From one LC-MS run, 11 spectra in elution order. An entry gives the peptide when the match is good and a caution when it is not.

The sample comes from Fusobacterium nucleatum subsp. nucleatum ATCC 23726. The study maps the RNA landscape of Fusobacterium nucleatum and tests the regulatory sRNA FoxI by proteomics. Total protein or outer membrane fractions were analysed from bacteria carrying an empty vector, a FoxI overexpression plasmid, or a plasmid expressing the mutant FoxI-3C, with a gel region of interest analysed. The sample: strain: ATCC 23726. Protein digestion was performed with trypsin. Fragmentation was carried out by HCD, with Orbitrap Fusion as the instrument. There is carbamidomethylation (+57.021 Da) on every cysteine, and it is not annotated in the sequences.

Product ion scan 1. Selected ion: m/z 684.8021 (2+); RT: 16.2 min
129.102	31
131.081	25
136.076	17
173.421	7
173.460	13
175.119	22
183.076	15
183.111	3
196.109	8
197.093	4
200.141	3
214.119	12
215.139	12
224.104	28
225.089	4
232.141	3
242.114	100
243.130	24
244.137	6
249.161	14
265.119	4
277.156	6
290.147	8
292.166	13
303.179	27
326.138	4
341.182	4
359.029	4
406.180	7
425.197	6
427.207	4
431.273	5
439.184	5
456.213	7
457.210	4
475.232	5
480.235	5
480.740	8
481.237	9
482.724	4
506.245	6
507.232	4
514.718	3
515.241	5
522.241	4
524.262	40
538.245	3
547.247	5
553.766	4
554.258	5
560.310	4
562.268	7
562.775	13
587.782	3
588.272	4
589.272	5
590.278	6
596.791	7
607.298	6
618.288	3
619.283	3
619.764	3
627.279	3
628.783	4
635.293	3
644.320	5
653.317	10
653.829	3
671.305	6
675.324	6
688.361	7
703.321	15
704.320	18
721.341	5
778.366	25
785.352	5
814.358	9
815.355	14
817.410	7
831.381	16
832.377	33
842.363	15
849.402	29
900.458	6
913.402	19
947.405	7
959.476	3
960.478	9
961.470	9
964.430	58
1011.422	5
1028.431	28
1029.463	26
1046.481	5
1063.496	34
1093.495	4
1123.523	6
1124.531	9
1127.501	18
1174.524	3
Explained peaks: y1 +R 175.119, y2 +D 290.147, y3 +H 427.207, y4 +P 524.262, y5 +M[Oxidation] 671.305, y6 +N 785.352, y7 +G 842.363, y8 +A 913.402, y8++ 457.210, y9 +D 1028.431, y9++ 514.718, y10 +V 1127.501, b2 +[Acetyl]-AQ 242.114, b3 +V 341.182, b4 +D 456.213, y4-H2O 506.245, y4-NH3 507.232, y5-CH4SO 607.298, y6-CH4SO 721.341, y7-CH4SO 778.366, y8-CH4SO 849.402, y9-CH4SO 964.430, y10-CH4SO 1063.496, y11-H2O++ 619.283, y11-NH3++ 619.764, b2-H2O 224.104, b2-NH3 225.089, b4-NH3 439.184, a2 214.119
Match: [Acetyl]-AQVDAGNM[Oxidation]PHDR (leaning)

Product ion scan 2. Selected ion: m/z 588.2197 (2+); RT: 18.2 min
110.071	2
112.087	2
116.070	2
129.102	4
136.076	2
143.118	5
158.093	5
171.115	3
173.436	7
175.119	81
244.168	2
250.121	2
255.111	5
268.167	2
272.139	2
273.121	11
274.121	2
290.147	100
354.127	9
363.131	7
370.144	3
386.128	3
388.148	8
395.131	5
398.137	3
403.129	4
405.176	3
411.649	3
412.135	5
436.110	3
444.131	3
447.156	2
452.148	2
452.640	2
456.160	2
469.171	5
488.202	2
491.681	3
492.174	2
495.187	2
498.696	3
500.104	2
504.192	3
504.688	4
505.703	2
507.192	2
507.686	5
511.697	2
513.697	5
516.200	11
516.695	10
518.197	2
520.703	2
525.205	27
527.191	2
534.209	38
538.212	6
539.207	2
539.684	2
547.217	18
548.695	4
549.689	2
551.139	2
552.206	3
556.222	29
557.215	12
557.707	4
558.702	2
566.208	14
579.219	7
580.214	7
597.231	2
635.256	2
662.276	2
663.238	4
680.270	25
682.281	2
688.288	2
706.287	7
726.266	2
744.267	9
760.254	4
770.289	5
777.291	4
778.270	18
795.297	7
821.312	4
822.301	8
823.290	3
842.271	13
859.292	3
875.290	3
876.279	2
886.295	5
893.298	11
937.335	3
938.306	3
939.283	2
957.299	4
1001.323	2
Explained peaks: y1 +R 175.119, y2 +D 290.147, y3 +D 405.176, y4 +M[Oxidation] 552.206, y5 +Q 680.270, y7++ +D[Cation:Ca]A 452.640, b2 +GL 171.115, b8 886.295, b9 +D 1001.323, y1-NH3 158.093, y2-H2O 272.139, y2-NH3 273.121, y3-NH3 388.148, y5-NH3 663.238, y7-NH3++ 444.131, b8-CH4SO 822.301, a2 143.118, a3 244.168, precursor-CH4SO++ 556.222, precursor-H2O++ 579.219, imm. R-NH3 112.087
Match: GLTDAQM[Oxidation]DDR, carrying a calcium ion in place of two protons (+37.947 Da) at an undetermined site (fairly confident)

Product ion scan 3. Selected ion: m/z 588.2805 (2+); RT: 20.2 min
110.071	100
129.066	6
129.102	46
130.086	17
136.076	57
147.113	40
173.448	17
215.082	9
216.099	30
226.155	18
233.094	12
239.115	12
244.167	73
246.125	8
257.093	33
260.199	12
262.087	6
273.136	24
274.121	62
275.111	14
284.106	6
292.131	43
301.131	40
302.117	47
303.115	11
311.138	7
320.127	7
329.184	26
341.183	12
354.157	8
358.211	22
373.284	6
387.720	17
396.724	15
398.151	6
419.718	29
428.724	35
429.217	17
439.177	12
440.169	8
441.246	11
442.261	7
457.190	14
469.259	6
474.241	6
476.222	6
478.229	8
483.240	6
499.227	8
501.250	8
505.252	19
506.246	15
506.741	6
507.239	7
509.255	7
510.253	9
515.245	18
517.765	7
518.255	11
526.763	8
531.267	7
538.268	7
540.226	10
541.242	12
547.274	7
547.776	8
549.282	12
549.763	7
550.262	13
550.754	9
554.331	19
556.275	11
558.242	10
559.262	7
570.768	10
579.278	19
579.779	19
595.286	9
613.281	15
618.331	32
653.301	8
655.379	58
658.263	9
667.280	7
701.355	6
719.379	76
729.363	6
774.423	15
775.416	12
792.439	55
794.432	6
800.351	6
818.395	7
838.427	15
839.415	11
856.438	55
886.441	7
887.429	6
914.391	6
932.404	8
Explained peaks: y1 +K 147.113, y2 +P 244.167, y3 +N 358.211, y4 +M[Oxidation] 505.252, y5 +L 618.331, y6 +T 719.379, y7 +H 856.438, y7++ 428.724, y8++ +Y 510.253, b2 +[Acetyl]-NY 320.127, b3 +H 457.190, b4 +T 558.242, b7 +LM[Oxidation]N 932.404, y1-H2O 129.102, y1-NH3 130.086, y2-H2O 226.155, y3-NH3 341.183, y4-CH4SO 441.246, y5-CH4SO 554.331, y6-CH4SO 655.379, y7-CH4SO 792.439, y7-H2O 838.427, y7-NH3 839.415, y7-CH4SO++ 396.724, y7-H2O++ 419.718, y8-H2O++ 501.250, b2-H2O 302.117, b3-H2O 439.177, b4-H2O 540.226, b5-H2O 653.301, b6-H2O 800.351, b7-H2O 914.391, a1 129.066, a2 292.131, precursor-H2O++ 579.278, precursor-NH3++ 579.779, int HT 239.115, int M[Oxidation]N 262.087, int YH-CO 273.136, int YH 301.131, int TLM[Oxidation]N 476.222, imm. H 110.071, imm. Y 136.076
Match: [Acetyl]-NYHTLM[Oxidation]NPK (fairly confident)
Monoisotopic mass: 1174.5441 Da

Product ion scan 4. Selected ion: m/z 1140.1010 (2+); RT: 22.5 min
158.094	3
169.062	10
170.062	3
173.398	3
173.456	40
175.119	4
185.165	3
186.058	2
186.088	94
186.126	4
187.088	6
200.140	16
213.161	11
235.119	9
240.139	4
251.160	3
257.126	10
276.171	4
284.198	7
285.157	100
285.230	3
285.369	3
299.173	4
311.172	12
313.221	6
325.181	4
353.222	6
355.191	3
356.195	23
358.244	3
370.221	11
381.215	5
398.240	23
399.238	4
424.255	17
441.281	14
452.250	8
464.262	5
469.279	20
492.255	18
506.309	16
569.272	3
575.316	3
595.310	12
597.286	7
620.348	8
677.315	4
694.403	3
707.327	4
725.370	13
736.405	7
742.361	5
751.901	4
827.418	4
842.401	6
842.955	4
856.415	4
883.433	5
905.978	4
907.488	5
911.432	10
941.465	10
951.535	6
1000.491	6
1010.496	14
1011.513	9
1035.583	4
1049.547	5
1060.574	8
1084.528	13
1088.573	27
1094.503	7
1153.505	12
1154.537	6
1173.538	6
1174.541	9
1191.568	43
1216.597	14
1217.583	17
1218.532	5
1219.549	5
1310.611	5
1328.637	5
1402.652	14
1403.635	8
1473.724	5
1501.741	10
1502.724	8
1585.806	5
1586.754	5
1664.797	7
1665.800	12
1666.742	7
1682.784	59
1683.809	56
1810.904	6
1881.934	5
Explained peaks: y5 595.310, y7 +NF 856.415, y10 +PHT 1191.568, y11 +H 1328.637, y14 +GSI 1585.806, y16 +KP 1810.904, y16++ 905.978, y17 +A 1881.934, b2 +GQ 186.088, b3 +V 285.157, b4 +L 398.240, b5 +A 469.279, b16++ 842.955, b20++ 1049.547, y10-NH3 1174.541, y11-H2O 1310.611, y15-H2O 1664.797, y15-NH3 1665.800, b2-NH3 169.062, b4-NH3 381.215, b5-NH3 452.250, a2 158.094, a5 441.281, int VLA 284.198, int PGSIH 492.255, int PHTNFK 725.370
Match: GQVLAKPGSIHPHTNFKGEVY (confident)
Monoisotopic mass: 2278.1859 Da

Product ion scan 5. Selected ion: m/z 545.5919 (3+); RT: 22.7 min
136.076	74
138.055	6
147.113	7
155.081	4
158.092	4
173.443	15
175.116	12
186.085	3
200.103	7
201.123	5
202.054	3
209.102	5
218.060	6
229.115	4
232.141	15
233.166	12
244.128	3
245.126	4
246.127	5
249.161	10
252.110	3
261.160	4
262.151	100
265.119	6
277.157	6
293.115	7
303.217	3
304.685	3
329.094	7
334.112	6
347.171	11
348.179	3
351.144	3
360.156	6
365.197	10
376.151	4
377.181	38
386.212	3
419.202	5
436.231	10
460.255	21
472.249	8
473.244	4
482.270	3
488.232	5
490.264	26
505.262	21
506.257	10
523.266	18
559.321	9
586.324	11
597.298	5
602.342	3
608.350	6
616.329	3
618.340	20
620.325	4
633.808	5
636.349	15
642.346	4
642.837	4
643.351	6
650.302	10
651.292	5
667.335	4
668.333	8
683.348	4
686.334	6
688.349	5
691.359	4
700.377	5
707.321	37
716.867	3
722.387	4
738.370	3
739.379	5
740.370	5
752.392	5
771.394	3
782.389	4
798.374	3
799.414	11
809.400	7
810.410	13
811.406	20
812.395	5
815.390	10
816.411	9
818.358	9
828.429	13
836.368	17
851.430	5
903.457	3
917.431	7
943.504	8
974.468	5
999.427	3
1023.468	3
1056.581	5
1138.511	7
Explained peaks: y1 +R 175.116, y2 +S 262.151, y3 +N[Deamidated] 377.181, y4 +I 490.264, y5 +C 650.302, y6 +G 707.321, y7 +E 836.368, y8 +Y 999.427, b3 +LNH 365.197, b4 +A 436.231, b5 +S 523.266, b6 +I 636.349, b7 +Y 799.414, y1-NH3 158.092, y2-NH3 245.126, y3-NH3 360.156, y4-H2O 472.249, y4-NH3 473.244, y7-H2O 818.358, b4-NH3 419.202, b5-H2O 505.262, b6-H2O 618.340, b7-NH3 782.389, int SI 201.123, int GC 218.060, int IY-CO 249.161, int NH 252.110, int YE-CO 265.119, int IY 277.157, int YE 293.115, imm. Y 136.076
Match: LNHASIYEGCIN[Deamidated]SR (confident)
Monoisotopic mass: 1633.7519 Da

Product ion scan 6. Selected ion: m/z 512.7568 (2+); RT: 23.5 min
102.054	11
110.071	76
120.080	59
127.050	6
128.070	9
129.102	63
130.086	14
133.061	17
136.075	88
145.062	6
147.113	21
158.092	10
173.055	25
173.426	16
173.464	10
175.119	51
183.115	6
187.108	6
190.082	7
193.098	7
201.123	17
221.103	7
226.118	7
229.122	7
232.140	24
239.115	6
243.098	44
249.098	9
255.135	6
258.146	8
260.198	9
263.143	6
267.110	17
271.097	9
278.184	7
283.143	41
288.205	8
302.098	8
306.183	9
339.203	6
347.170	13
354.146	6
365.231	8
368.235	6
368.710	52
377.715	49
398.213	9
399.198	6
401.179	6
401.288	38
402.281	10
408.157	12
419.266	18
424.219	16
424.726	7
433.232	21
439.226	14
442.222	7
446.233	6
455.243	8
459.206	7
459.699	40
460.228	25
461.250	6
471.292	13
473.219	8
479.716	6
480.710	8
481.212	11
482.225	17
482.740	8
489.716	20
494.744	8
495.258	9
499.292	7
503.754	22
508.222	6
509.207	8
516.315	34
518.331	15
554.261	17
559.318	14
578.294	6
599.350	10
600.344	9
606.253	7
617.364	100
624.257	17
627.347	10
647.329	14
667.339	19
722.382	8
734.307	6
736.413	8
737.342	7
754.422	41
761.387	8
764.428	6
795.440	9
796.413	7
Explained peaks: y1 +R 175.119, y2 +L 288.205, y3 +L 401.288, y4 +D 516.315, y5 +T 617.364, y6 +H 754.422, y6++ 377.715, b2 +[Delta:H(2)C(2)]-DE 271.097, b3 +H 408.157, b4 +T 509.207, y1-NH3 158.092, y4-NH3 499.292, y5-H2O 599.350, y5-NH3 600.344, y6-H2O 736.413, y6-H2O++ 368.710, y7-H2O++ 433.232, a2 243.098, precursor-H2O++ 503.754, imm. E 102.054, imm. H 110.071
Match: [Delta:H(2)C(2)]-DEHTDLLR (fairly confident)
Monoisotopic mass: 1023.4985 Da

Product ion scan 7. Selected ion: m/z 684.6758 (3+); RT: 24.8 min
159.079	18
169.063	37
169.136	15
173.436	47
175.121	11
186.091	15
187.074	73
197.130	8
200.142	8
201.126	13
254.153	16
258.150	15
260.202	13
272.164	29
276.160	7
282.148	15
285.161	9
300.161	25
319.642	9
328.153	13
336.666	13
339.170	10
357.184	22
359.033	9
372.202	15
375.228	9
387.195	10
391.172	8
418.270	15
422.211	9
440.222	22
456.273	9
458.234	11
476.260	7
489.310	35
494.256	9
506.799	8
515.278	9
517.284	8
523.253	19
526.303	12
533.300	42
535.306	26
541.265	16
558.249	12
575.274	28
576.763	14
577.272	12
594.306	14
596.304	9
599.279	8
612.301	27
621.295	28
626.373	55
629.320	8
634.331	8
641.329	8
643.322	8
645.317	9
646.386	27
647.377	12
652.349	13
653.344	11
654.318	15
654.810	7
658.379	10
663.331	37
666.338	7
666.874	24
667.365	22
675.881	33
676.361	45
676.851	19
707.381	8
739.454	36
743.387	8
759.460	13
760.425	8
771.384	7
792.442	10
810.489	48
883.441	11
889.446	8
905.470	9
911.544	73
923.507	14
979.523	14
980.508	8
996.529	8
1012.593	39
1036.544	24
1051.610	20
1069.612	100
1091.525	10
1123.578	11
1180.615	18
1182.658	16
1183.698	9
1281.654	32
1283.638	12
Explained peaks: y2 +EK 276.160, y3 +V 375.228, y5 +GT 533.300, y6 +I 646.386, y7 +L 759.460, y9 +GM[Dioxidation] 979.523, y10 +G 1036.544, y11 +S 1123.578, y12 +G 1180.615, y13 +T 1281.654, y13++ 641.329, b5 575.274, b6++ +P 336.666, b7 +V 771.384, y2-H2O 258.150, y8-NH3 905.470, b6-H2O 654.318, b6-NH3++ 328.153
Match: GKM[Oxidation]QNPVTGSGGM[Dioxidation]LIGTVEK (tentative)

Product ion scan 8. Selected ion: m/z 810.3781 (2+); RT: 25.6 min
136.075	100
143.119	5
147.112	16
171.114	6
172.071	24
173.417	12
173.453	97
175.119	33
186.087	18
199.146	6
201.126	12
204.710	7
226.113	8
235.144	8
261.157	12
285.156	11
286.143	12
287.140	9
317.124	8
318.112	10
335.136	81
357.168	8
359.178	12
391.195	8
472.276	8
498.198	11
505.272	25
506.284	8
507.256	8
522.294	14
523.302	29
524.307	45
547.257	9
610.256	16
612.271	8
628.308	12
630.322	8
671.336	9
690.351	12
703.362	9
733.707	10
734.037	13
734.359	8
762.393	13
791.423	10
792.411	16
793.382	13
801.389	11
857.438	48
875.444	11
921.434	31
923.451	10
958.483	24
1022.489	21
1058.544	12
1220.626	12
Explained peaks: y1 +K 147.112, y5 610.256, y8 +PTL 921.434, y9 +T 1022.489, b2 +NG 172.071, b3 +Y 335.136, b4 +Y 498.198, y8-CH4SO 857.438, y9-CH4SO 958.483, b3-H2O 317.124, b3-NH3 318.112, imm. Y 136.075
Match: NGYYVTPTLSNDM[Oxidation]K as its M+1 isotope (confident)
Monoisotopic mass: 1617.7345 Da

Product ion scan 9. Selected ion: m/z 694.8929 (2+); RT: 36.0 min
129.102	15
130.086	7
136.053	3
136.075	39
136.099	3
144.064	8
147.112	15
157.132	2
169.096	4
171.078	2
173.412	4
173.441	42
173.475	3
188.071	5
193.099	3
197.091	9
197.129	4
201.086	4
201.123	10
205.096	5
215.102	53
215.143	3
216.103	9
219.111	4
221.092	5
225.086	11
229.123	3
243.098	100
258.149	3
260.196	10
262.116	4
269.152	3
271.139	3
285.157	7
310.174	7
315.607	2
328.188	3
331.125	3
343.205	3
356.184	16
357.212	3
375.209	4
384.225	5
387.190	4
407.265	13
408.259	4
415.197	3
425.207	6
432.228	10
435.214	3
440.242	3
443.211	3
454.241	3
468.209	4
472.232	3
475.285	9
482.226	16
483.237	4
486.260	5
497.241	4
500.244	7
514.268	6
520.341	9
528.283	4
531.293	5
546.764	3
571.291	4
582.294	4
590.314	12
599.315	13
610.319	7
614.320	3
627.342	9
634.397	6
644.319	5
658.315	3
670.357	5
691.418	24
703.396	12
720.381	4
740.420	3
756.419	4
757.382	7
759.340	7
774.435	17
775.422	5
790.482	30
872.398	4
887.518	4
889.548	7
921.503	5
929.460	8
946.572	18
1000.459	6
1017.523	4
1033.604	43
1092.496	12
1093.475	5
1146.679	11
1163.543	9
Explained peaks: y1 +K 147.112, y2 +I 260.196, y3 +F 407.265, y4 +L 520.341, y5 +N 634.397, y6 +G 691.418, y7 +V 790.482, y8 +V 889.548, y9 +G 946.572, y10 +S 1033.604, y11 +I 1146.679, b2 +[Acetyl]-AE 243.098, b3 +I 356.184, b4 +S 443.211, b5 +G 500.244, b6 +V 599.315, y1-H2O 129.102, y1-NH3 130.086, b2-H2O 225.086, b4-H2O 425.207, b5-H2O 482.226, a2 215.102, a3 328.188, int IS 201.123, int VGN 271.139, int GNL 285.157, int ISGV 357.212, int VGNL 384.225, int EISG 387.190, a2 13C 216.103
Match: [Acetyl]-AEISGVVGNLFIK (fairly confident)
Monoisotopic mass: 1387.7711 Da

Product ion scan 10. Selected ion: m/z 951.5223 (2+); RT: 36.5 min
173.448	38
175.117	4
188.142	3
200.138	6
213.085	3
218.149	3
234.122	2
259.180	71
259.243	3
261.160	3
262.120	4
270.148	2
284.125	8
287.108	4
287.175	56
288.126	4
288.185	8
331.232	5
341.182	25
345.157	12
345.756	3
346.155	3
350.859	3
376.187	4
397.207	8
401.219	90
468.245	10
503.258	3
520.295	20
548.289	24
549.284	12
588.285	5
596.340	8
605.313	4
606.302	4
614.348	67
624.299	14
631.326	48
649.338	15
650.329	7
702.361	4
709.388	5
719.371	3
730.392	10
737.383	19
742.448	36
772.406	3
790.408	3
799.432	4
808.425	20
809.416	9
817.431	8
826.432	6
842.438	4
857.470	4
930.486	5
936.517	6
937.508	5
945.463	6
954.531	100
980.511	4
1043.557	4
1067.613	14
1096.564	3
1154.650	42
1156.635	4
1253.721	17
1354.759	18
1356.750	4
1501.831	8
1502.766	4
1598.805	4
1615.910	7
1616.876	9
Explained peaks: y2 +AK 218.149, y3 +L 331.232, y6 +PGE 614.348, y7 +K 742.448, y8 +D 857.470, y9 +P 954.531, y10 +I 1067.613, y11 +S 1154.650, y12 +V 1253.721, y13 +T 1354.759, y14 +F 1501.831, y15++ +N 808.425, b2 +[Delta:H(2)C(2)]-IF 287.175, b3 +N 401.219, b4 +F 548.289, b5 +T 649.338, y2-H2O 200.138, y6-H2O 596.340, y9-H2O 936.517, y9-NH3 937.508, y15-H2O++ 799.432, b5-H2O 631.326, b6-H2O 730.392, b7-H2O 817.431, a2 259.180, a4 520.295, int PD 213.085, int FN 262.120, int PGE 284.125, int PDK 341.182, int PGEL 397.207, int PGELA 468.245, int PDKPGE 624.299
Match: [Delta:H(2)C(2)]-IFNFTVSIPDKPGELAK (fairly confident)
Monoisotopic mass: 1901.0299 Da

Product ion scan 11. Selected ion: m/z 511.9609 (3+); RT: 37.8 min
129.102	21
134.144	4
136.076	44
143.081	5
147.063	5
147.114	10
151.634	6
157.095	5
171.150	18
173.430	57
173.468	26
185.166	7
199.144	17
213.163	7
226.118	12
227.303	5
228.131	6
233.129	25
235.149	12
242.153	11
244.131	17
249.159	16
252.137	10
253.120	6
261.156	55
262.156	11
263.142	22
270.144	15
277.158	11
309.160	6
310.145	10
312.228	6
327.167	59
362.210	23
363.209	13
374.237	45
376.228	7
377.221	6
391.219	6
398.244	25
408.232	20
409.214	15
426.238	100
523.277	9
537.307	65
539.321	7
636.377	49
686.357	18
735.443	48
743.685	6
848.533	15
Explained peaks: y1 +K 147.114, y2 +N 261.156, y3 +L 374.237, y4 +Y 537.307, y5 +V 636.377, y6 +V 735.443, y7 +I 848.533, b2 +[Acetyl]-QV 270.144, b3 +G 327.167, b4 +V 426.238, b6 +PY 686.357, y1-H2O 129.102, y2-NH3 244.131, b2-H2O 252.137, b2-NH3 253.120, b3-H2O 309.160, b3-NH3 310.145, b4-H2O 408.232, b4-NH3 409.214, a1 143.081, a2 242.153, a4 398.244, int VV-CO 171.150, int VV 199.144, int YI-CO 249.159, int VY 263.142, int YI 277.158, int IVV 312.228, int VVY 362.210, int YIV 376.228, imm. Y 136.076
Match: [Acetyl]-QVGVPYIVVYLNK (leaning)